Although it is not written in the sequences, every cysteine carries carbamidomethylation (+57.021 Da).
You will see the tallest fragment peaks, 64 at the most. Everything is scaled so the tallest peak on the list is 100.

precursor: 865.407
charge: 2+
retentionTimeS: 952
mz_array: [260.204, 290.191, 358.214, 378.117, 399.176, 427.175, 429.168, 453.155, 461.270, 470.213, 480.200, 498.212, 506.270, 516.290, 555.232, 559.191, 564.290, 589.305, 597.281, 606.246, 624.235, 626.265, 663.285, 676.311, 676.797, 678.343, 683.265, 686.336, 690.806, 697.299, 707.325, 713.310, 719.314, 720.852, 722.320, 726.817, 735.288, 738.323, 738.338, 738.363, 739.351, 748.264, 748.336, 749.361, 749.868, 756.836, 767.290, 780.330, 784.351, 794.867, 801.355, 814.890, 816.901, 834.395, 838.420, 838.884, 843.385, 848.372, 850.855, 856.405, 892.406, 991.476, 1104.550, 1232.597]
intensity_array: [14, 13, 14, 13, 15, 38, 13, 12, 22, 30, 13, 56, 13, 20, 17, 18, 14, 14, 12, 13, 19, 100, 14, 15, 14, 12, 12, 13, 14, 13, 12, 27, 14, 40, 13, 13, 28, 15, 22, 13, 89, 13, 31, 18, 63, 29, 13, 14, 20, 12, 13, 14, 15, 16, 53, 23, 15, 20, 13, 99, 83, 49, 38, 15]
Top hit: TMGHAGAIVGGSDDTAAAK
Reliability: 0.99
Mods: none | Molecular formula: C70H116N22O27S | Intensity explained: 53% | Precursor neutral mass: 1728.799 Da | Order not fixed by the main ion series: G10-D14, T15-A17, A18-K19
Identified fragments: 626.265 [b7] | 856.405 [precursor-H2O 2+] | 739.351 [b8] | 892.406 [y10] | 498.212 [b5] | 838.420 [b9] | 991.476 [y11] | 720.852 [y16 2+] | 427.175 [b4] | 1104.550 [y12] | 470.213 [a5] | 756.836 [b17 2+] | 461.270 [y5] | 749.361 [y17 2+] | 555.232 [b6] | 399.176 [a4] | 1232.597 [y14] | 814.890 [y18 2+] | 676.797 [b15-H2O 2+] | 480.200 [b5-H2O]

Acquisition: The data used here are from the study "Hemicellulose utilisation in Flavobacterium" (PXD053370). Source species: Flavobacterium sp. F52. Experimental condition: material: whole cells; medium: minimal A medium with glucose. Proteolytic enzyme: trypsin. Source instrument: Orbitrap Fusion.